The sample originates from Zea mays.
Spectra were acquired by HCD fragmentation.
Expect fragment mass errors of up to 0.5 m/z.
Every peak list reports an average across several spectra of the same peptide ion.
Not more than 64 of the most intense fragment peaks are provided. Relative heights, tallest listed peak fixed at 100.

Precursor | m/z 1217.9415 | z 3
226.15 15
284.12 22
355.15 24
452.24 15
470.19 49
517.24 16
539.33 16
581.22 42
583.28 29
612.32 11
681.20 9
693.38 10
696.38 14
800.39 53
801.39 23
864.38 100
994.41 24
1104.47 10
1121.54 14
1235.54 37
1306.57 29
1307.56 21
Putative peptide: LAGIDLQILSAQVTQ[Deamidated]STDFTELANQEPWLSSM[Oxidation]K 40% or LAGIDLQILSAQ[Deamidated]VTQSTDFTELANQEPWLSSM[Oxidation]K 20% or LAGIDLQ[Deamidated]ILSAQVTQSTDFTELANQEPWLSSM[Oxidation]K 10% or LAGIDLQILSAQVTQSTDFTELAN[Deamidated]QEPWLSSM[Oxidation]K 10% or none of these 20%
Fragment matches for the first candidate: 355.15 -> b4, 452.24 -> b5-18, 470.19 -> b5, 581.22 -> y5, 583.28 -> b6, 612.32 -> b12^2+, 693.38 -> b7-18, 864.38 -> y7, 1104.47 -> y9-17, 1121.54 -> y9, 1235.54 -> y10, 1306.57 -> y11, 1307.56 -> y11 M+1